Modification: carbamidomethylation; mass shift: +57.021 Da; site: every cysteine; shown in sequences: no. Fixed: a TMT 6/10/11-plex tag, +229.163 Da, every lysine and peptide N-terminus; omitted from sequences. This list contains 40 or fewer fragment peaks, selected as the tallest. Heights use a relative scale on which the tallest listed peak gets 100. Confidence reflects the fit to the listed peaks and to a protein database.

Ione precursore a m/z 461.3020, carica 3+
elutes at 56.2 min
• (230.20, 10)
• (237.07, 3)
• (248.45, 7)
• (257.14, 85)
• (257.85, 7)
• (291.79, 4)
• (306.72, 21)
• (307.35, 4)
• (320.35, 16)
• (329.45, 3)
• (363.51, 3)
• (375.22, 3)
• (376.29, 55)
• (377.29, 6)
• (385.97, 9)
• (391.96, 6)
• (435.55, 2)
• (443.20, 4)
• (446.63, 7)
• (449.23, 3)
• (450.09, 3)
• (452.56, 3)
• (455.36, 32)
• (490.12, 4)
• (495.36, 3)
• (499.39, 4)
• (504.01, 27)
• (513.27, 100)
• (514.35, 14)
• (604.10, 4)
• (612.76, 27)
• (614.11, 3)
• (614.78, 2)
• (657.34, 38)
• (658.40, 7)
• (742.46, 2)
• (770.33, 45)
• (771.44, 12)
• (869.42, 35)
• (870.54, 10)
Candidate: AVVTGLVHK (99%)
Calculated monoisotopic mass: 1380.8859 Da; Precursor mass error: -1.2 ppm; Intensity explained: 82%; Bond coverage: 6 of 8; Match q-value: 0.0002; Species: Homo sapiens; Order not fixed by the main ion series: A1-V3
Peak assignments:
m/z 257.14: y2^2
m/z 306.72: y3^2
m/z 320.35: b5-H2O^2
m/z 376.29: y1
m/z 377.29: y1 isotope
m/z 385.97: b6^2
m/z 391.96: y5^2
m/z 455.36: p-H2O^3
m/z 499.39: b3
m/z 504.01: b8^2
m/z 513.27: y2
m/z 514.35: y2 isotope
m/z 657.34: b5
m/z 658.40: b5 isotope
m/z 770.33: b6
m/z 771.44: b6 isotope
m/z 869.42: b7
m/z 870.54: b7 isotope

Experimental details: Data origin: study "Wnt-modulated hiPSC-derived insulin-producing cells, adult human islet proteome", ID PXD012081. Organism of origin: Homo sapiens. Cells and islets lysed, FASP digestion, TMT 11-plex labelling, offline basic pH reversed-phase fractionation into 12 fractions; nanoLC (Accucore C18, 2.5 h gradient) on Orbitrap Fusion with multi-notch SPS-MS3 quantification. The protein sample was treated with trypsin for digestion. Spectra were acquired by CID fragmentation; the instrument was Orbitrap Fusion. Low-resolution MS/MS; allow 0.5 m/z on fragment masses.